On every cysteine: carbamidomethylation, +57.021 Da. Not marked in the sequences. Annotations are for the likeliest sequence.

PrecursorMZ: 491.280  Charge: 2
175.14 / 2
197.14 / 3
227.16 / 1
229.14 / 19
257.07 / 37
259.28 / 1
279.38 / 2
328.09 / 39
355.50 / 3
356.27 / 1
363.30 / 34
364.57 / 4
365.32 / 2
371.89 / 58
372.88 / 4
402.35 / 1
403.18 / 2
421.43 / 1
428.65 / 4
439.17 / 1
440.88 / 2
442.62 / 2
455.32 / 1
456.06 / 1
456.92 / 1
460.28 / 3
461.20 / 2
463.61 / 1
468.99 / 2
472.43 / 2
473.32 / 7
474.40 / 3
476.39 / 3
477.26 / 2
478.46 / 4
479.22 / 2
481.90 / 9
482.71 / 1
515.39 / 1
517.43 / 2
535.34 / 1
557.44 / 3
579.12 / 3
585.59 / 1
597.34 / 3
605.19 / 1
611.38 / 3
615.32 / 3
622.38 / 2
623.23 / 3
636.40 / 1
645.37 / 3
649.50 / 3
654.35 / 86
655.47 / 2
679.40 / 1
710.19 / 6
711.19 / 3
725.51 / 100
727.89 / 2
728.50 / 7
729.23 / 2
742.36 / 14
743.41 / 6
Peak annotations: 175.14 is y1 +R; 557.44 is y4 +WPV; 654.35 is y5 +P; 725.51 is y6 +A; 363.30 is y6^2+; 257.07 is b2 +IE[Methyl]; 328.09 is b3 +A; 611.38 is b5 +PW; 229.14 is a2; 481.90 is parent-H2O^2+; 655.47 is y5 isotope
Proposed sequence: IE[Methyl]APWPVR, 90%
PTMs: methylation on E2
Molecular formula: C47H72N12O11
Monoisotopic mass: 980.5444 Da
Order not fixed by the main ion series: I1-E2, P6-V7

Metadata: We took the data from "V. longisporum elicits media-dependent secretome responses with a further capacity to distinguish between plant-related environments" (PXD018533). The sample was sourced from Verticillium longisporum. The sample: strain: Vl43; material: culture supernatant (exoproteome); medium: simulated xylem medium; time: 4 days in test medium after 4 days pre-culture. enzyme=trypsin. The mass spectrometer used was LTQ Orbitrap Velos, with CID as the fragmentation method. Fragments were measured at unit resolution, so match them within 0.5 m/z.